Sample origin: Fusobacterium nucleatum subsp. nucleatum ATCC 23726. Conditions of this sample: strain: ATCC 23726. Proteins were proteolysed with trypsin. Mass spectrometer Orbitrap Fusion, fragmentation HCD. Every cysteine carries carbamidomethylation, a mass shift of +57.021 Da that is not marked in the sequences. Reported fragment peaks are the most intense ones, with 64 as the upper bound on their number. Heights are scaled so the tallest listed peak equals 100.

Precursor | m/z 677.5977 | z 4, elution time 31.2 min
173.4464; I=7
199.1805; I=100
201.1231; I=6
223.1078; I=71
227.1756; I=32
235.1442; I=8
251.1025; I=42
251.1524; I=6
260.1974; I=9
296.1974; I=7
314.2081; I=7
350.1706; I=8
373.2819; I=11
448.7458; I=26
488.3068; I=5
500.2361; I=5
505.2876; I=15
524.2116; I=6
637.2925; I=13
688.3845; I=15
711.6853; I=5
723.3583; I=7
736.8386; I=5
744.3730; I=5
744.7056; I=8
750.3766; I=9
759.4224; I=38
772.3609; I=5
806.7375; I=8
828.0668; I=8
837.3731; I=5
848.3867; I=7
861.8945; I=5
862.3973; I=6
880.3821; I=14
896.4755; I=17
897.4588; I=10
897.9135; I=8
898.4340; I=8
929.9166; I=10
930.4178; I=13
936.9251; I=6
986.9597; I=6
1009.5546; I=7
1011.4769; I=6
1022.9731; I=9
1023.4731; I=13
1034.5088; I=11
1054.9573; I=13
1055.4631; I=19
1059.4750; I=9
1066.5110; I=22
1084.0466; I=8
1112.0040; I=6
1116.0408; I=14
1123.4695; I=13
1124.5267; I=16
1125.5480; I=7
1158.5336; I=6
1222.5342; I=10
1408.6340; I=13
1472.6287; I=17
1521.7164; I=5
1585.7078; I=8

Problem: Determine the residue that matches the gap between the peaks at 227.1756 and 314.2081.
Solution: The separation is 87.0325, consistent with serine (S) at residue mass 87.0320.

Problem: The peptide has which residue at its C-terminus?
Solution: That is lysine (K).

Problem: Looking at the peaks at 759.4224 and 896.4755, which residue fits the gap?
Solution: Gap of 137.0531 observed, consistent with residue mass 137.0589 for histidine (H).

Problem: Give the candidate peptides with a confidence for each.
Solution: IISYVSEDRPM(+15.99)YIDIHAAEDLIK
Estimated probability: 99%

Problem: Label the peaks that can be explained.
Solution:
| m/z | ion |
|---|---|
| 260.20 | y_2 |
| 373.28 | y_3 |
| 488.31 | y_4 |
| 688.38 | y_6 |
| 759.42 | y_7 |
| 896.48 | y_8 |
| 448.75 | y_8^2 |
| 1009.55 | y_9 |
| 505.29 | y_9^2 |
| 1066.51 | y_18^2 |
| 1116.04 | y_19^2 |
| 744.37 | y_19^3 |
| 227.18 | b_2 |
| 314.21 | b_3 |
| 1084.05 | y_19-64^2 |
| 296.20 | b_3-18 |
| 897.46 | b_15-18^2 |
| 199.18 | a_2 |
| 201.12 | int(IS) |
| 223.11 | int(SY-28) |
| 251.10 | int(SY) |
| 251.15 | int(IH) |
| 350.17 | int(SYV) |
| 744.71 | y_19^3+i |